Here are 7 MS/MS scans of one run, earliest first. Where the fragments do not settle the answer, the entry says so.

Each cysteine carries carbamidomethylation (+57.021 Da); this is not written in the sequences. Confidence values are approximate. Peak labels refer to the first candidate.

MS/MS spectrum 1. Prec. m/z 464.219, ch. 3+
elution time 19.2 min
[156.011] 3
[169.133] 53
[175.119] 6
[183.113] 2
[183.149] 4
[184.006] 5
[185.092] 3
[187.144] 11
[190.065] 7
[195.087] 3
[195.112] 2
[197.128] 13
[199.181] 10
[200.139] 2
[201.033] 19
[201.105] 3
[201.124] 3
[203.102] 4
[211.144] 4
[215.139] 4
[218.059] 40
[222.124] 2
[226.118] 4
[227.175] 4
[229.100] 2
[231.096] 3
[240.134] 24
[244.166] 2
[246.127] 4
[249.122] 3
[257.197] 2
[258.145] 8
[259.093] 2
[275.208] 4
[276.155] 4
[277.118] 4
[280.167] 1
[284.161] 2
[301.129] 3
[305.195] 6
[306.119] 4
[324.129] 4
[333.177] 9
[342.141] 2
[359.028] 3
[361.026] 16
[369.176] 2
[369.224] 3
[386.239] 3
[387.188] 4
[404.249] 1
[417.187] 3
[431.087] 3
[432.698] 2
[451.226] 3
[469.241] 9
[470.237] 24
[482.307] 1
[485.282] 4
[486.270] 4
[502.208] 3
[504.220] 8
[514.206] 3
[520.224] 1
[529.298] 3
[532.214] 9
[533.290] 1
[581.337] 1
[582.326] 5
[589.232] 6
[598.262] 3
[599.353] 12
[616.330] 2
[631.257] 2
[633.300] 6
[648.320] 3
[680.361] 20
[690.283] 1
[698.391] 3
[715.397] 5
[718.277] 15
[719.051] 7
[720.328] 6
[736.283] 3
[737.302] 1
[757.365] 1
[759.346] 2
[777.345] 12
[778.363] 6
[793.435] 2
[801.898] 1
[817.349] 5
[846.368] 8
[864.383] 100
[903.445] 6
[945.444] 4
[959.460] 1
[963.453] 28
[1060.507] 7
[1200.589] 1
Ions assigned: [(276.16, "y2"), (333.18, "y3"), (470.24, "y4"), (633.30, "y5"), (720.33, "y6"), (777.35, "y7"), (864.38, "y8"), (432.70, "y8^2+"), (963.45, "y9"), (1060.51, "y10"), (218.06, "b2"), (258.15, "y2-H2O"), (759.35, "y7-H2O"), (846.37, "y8-H2O"), (945.44, "y9-H2O"), (190.07, "a2"), (284.16, "int PVS"), (306.12, "int HGE-H2O"), (324.13, "int HGE")]
Match: GCLPVSGSYHGEK - 0.99
Modified residues: only the fixed ones

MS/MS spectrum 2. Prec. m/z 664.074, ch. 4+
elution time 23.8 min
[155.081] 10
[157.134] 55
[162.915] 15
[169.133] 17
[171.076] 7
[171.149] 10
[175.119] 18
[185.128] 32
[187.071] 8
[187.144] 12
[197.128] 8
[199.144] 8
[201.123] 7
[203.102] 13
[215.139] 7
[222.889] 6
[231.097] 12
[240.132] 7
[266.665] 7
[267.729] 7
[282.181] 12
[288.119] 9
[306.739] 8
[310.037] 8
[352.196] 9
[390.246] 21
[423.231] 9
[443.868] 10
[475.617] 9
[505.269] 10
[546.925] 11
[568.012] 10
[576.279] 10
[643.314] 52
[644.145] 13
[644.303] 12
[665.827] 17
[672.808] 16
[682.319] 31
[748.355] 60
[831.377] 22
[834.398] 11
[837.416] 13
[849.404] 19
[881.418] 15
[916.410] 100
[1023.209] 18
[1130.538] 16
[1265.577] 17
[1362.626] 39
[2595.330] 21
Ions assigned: [(175.12, "y1"), (390.25, "y3"), (505.27, "y4"), (748.36, "y7"), (849.40, "y8"), (1265.58, "y13"), (1362.63, "y14"), (185.13, "b2"), (672.81, "y14-H2O^2+"), (157.13, "a2"), (288.12, "int TGE")]
Match: ALTGEEYKPVTTPGTSGNTGGEDKSR via the M+1 peak - 0.90
Modified residues: none

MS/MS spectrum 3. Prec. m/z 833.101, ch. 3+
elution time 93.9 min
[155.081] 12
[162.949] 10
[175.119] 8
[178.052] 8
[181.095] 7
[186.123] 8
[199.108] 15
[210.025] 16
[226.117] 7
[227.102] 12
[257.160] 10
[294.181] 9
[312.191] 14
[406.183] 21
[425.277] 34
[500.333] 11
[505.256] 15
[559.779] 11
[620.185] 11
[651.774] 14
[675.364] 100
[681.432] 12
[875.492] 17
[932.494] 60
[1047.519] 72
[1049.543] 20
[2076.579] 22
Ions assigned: [(175.12, "y1"), (406.18, "y3"), (505.26, "y4"), (675.36, "y6"), (875.49, "y8"), (932.49, "y9"), (1047.52, "y10"), (257.16, "b2"), (681.43, "b6"), (155.08, "int GP"), (181.10, "int PT-H2O"), (199.11, "int PT"), (226.12, "int QP"), (227.10, "int PE"), (294.18, "int PTL-H2O"), (312.19, "int PTL"), (425.28, "int PTLL")]
Match: KQPTLLVVCGPEQN[Deamidated]GSIGLVCAR - 0.90
Modified residues: deamidation on N14

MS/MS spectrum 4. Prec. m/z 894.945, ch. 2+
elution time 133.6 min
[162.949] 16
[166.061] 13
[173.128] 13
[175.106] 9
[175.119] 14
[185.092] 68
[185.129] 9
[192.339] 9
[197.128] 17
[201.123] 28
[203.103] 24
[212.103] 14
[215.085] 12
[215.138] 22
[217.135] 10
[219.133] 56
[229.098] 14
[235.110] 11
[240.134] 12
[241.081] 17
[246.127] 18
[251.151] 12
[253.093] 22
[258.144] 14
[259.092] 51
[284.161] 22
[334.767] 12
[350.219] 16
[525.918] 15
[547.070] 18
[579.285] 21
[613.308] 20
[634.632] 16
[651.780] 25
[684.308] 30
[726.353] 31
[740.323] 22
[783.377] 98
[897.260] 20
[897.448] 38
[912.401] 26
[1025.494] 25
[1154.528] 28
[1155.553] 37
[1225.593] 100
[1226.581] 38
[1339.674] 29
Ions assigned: [(219.13, "y2"), (350.22, "b3"), (579.29, "b5"), (726.35, "b6"), (783.38, "b7"), (1025.49, "b9"), (1154.53, "b10"), (1225.59, "b11"), (613.31, "b11^2+"), (201.12, "y2-H2O")]
Match: VIHDNFGIEEALMTTV - 0.99
Modified residues: none

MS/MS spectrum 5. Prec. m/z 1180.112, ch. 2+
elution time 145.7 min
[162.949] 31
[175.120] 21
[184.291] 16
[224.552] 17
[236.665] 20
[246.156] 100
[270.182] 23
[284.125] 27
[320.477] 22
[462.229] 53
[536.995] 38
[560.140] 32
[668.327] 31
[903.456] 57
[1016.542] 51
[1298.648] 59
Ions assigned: [(175.12, "y1"), (246.16, "y2"), (462.23, "y4"), (903.46, "y8"), (1016.54, "y9"), (270.18, "int GLV"), (284.13, "int PDA")]
Match: FTLSNPDAVEGLVLINVDTN[Deamidated]AR - 0.60; else other - 0.40

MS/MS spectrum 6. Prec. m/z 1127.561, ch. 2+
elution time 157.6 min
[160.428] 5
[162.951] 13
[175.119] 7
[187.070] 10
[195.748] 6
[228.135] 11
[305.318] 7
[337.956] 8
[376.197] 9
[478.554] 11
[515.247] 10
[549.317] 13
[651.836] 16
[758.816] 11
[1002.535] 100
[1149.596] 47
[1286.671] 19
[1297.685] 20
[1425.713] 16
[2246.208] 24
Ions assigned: [(175.12, "y1"), (549.32, "y4"), (1002.54, "y8"), (1149.60, "y9"), (187.07, "int EG"), (228.14, "int VQ")]
Match: GSTEGLGEVQFFPENIFNLR - 0.60; else other - 0.40

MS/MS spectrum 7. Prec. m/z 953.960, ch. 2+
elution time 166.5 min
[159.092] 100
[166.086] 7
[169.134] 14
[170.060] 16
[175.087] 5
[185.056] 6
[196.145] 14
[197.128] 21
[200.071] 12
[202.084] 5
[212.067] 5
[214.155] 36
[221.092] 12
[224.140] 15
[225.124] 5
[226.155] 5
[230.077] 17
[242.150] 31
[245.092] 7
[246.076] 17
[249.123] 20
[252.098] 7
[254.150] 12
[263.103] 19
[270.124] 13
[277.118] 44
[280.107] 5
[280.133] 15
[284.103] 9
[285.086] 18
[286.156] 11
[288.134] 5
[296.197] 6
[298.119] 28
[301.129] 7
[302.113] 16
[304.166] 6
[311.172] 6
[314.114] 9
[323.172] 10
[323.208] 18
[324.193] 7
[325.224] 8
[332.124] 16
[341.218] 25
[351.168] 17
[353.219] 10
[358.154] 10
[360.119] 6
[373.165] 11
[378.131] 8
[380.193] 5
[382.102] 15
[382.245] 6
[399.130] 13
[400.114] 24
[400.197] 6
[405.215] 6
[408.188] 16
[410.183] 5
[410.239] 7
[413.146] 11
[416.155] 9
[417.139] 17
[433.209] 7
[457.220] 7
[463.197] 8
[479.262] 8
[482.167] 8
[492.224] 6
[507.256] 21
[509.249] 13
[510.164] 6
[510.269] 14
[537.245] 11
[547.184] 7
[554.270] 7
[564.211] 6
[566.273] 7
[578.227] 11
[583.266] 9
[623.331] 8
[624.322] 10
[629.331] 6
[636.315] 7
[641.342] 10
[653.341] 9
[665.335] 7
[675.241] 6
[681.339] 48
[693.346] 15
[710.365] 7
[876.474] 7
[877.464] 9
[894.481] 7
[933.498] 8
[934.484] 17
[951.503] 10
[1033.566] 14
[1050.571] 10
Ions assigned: [(166.09, "y1"), (280.13, "y2"), (242.15, "b2"), (341.22, "b3"), (641.34, "b5"), (894.48, "b8"), (951.50, "b9"), (1050.57, "b10"), (263.10, "y2-NH3"), (378.13, "y3-NH3"), (564.21, "y4-NH3"), (224.14, "b2-H2O"), (225.12, "b2-NH3"), (323.21, "b3-H2O"), (324.19, "b3-NH3"), (510.27, "b4-NH3"), (623.33, "b5-H2O"), (681.34, "b6-NH3"), (876.47, "b8-H2O"), (877.46, "b8-NH3"), (933.50, "b9-H2O"), (934.48, "b9-NH3"), (214.16, "a2"), (254.15, "int GPV"), (304.17, "int GVF"), (311.17, "int GPVG"), (353.22, "int PVGV"), (358.15, "int WNG"), (400.20, "int VWN"), (416.16, "int WDN"), (433.21, "int GVFE"), (457.22, "int VWNG"), (463.20, "int FEW"), (578.23, "int FEWD"), (629.33, "int PVGVFE"), (159.09, "imm(W)")]
Match: QIVWNGPVGVFEWDNF - 0.99
Modified residues: none

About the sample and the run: Conditions of this sample: organism: Carassius carassius. For digestion, trypsin was used. Acquisition instrument: Q Exactive.